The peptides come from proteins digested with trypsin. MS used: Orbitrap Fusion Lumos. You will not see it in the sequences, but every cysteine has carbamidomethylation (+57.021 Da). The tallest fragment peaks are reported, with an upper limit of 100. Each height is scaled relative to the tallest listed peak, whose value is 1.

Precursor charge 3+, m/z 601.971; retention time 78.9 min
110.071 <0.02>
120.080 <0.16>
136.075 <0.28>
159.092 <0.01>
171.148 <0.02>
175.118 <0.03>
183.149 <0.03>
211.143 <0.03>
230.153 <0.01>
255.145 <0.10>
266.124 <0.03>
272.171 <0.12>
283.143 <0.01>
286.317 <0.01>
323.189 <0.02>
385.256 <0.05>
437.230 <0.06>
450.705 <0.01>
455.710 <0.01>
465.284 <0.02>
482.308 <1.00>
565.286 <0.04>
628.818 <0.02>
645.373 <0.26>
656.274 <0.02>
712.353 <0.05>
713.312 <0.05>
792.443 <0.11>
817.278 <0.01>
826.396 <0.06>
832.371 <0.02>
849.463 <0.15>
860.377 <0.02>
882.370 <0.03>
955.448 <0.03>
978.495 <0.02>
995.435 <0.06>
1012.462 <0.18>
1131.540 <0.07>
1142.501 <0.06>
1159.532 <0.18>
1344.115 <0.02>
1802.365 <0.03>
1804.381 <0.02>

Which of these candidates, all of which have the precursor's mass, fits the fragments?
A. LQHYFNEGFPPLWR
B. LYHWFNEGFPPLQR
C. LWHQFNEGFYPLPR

Option: C; peptide: LWHQFNEGFYPLPR. The number of matched b and y ions is 1 for A, 1 for B and 17 for C.

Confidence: 0.99
Peak annotations: 175.118 -> y1, 272.171 -> y2, 385.256 -> y3, 482.308 -> y4, 645.373 -> y5, 323.189 -> y5 2+, 792.443 -> y6, 849.463 -> y7, 978.495 -> y8, 437.230 -> b3, 565.286 -> b4, 283.143 -> b4 2+, 712.353 -> b5, 826.396 -> b6, 955.448 -> b7, 1012.462 -> b8, 1159.532 -> b9, 255.145 -> y2-NH3, 465.284 -> y4-NH3, 995.435 -> b8-NH3, 1142.501 -> b9-NH3, 1131.540 -> a9, 183.149 -> internal PL-CO, 211.143 -> internal PL, 266.124 -> internal HQ, 110.071 -> imm H, 120.080 -> imm F, 136.075 -> imm Y, 159.092 -> imm W